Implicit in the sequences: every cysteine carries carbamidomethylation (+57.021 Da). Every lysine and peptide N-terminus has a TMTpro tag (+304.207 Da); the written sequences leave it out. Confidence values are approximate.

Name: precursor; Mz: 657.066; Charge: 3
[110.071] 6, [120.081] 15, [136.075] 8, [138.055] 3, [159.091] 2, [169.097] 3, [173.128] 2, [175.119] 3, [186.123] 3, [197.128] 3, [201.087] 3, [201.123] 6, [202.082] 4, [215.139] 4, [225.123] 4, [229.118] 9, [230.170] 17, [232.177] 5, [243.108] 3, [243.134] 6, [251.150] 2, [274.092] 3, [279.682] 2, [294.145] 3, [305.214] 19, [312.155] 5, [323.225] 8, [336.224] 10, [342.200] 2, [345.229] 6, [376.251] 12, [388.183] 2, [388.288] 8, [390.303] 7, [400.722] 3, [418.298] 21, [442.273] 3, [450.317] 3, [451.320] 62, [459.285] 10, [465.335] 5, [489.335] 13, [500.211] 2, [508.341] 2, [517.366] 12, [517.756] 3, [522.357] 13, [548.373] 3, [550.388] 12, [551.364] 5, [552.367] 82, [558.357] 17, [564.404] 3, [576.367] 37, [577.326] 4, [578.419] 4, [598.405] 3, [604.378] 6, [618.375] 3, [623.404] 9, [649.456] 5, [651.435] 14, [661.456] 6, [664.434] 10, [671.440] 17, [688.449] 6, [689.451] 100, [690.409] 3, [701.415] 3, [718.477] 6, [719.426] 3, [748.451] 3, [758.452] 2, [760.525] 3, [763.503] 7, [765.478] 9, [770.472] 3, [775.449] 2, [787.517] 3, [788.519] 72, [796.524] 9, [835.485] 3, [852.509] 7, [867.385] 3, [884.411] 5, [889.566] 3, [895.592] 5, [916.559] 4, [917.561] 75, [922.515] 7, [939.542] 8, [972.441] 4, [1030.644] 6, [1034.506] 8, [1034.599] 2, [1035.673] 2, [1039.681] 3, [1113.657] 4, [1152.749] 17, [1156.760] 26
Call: ALSLVELSSNVTK [99%]
Calculated mass: 1968.1752 Da
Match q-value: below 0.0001
Protein: Non-SMC condensin I complex, subunit G (Ncapg, E9PWG6)
Observed mass: 1968.176 Da
Peak identities: 689.451 [b4]; 552.367 [y2]; 917.561 [b6]; 788.519 [b5]; 451.320 [y1]; 576.367 [b3]; 305.214 [cleaved tag]; 558.357 [b3-H2O]; 671.440 [b4-H2O]; 651.435 [y3]; 489.335 [b2]; 376.251 [b1]; 229.118 [internal VE]; 765.478 [y4]; 939.542 [y6]; 852.509 [y5]; 922.515 [y6-NH3]; 201.123 [internal LS]; 1030.644 [b7]; 661.456 [a4]; 243.134 [internal EL]; 225.123 [internal EL-H2O]; 202.082 [internal SN]; 215.139 [internal EL-CO]; 760.525 [a5]; 835.485 [y5-NH3]; 748.451 [y4-NH3]; 889.566 [a6]; 548.373 [a3]; 173.128 [internal LS-CO]; 388.183 [internal SSNV]; 342.200 [internal LVE]

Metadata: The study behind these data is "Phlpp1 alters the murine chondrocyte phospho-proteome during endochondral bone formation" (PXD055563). organism=Mus musculus. Conditions of this sample: material: chondrocytes; extract: total protein (unenriched); fraction: 05. Cleaved with trypsin. Data were collected on Orbitrap Fusion Lumos.